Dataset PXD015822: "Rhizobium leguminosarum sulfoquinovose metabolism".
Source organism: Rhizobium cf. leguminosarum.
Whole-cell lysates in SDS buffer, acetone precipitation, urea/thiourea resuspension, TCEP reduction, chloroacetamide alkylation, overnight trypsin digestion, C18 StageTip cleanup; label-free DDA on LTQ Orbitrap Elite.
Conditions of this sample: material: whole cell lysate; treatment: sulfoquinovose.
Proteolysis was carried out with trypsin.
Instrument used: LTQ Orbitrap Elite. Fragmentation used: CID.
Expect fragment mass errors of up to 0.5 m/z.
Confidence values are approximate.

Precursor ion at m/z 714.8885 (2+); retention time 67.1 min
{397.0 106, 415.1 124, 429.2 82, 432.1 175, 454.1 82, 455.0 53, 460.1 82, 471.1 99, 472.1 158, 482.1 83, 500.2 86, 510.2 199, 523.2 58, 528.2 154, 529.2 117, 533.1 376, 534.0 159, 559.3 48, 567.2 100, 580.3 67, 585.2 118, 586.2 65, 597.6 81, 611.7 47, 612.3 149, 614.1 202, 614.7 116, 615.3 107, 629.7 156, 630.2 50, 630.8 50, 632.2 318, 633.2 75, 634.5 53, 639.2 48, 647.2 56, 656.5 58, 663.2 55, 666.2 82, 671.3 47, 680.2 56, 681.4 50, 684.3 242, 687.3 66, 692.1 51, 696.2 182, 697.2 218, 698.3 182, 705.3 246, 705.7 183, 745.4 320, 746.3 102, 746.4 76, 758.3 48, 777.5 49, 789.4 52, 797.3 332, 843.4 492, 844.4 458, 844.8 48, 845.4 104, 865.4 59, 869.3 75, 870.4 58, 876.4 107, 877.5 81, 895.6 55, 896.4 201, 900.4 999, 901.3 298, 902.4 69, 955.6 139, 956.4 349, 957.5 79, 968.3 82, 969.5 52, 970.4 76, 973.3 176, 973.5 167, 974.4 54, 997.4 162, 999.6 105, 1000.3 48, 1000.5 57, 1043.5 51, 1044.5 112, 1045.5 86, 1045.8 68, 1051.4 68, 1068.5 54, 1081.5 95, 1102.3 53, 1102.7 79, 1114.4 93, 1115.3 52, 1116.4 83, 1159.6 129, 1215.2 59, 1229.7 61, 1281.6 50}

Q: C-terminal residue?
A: The residue is arginine (R).

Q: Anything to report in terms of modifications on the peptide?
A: No, there is none to report.

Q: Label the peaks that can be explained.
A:
- 432.1: y4
- 533.1: y5
- 632.2: y6
- 745.4: y7
- 844.4: y8
- 973.3: y9
- 1159.6: y11
- 580.3: y11++
- 629.7: y12++
- 585.2: b6
- 684.3: b7
- 797.3: b8
- 896.4: b9
- 997.4: b10
- 1068.5: b11
- 415.1: y4-NH3
- 956.4: y9-NH3
- 567.2: b6-H2O
- 666.2: b7-H2O
- 705.7: precursor-H2O++
- 534.0: y5 iso1
- 633.2: y6 iso1
- 746.3: y7 iso1
- 957.5: y9-NH3 iso1

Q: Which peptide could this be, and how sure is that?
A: GLVGEEVIVTAADR
How sure: confident